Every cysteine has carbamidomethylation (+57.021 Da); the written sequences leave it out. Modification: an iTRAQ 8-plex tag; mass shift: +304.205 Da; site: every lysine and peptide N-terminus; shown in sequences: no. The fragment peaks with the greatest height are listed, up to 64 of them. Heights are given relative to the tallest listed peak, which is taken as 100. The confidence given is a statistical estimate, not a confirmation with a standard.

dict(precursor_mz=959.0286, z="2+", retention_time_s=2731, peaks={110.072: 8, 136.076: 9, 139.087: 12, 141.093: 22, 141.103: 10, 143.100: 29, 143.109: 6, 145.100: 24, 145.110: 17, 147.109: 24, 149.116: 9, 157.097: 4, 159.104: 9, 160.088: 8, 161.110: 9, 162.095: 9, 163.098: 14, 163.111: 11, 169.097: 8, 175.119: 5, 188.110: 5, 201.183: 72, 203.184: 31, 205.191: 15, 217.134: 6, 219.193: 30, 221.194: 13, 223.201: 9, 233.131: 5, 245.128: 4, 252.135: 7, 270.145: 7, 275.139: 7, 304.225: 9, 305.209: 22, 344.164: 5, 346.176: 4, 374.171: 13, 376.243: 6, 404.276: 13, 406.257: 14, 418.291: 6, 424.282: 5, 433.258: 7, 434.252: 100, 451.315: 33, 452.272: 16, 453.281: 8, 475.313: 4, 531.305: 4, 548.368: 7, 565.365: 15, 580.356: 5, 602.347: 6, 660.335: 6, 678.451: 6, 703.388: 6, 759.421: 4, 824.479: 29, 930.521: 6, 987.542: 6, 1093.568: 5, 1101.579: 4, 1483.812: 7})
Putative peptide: EPATINYPFEK (0.99)
PTMs: only the fixed ones; Elemental formula: C75[13C]14H137N19[15N]2O25; Error: -4.1 ppm; Intensity explained: 34%; Cleavages seen: 9 of 10; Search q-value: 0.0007; Protein match: NADH dehydrogenase [ubiquinone] iron-sulfur protein 8, mitochondrial (NDUFS8, O00217); Taxon: Homo sapiens
Peak assignments: y1 +K 451.315, y2 +E 580.356, y4 +PF 824.479, y5 +Y 987.542, y6 +N 1101.579, y10 1483.812, b1 +E 434.252, b2 +P 531.305, b3 +A 602.347, b4 +T 703.388, b6 +IN 930.521, b7 +Y 1093.568, a1 406.257, internal PAT-H2O 252.135, internal PAT 270.145, internal PFE 374.171, internal PATINY 660.335, imm Y 136.076, tag ion 305.209

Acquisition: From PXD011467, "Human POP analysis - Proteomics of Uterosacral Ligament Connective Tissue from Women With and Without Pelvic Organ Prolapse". The material is from Homo sapiens. The peptides come from proteins digested with trypsin. The experiment used Q Exactive as its mass spectrometer.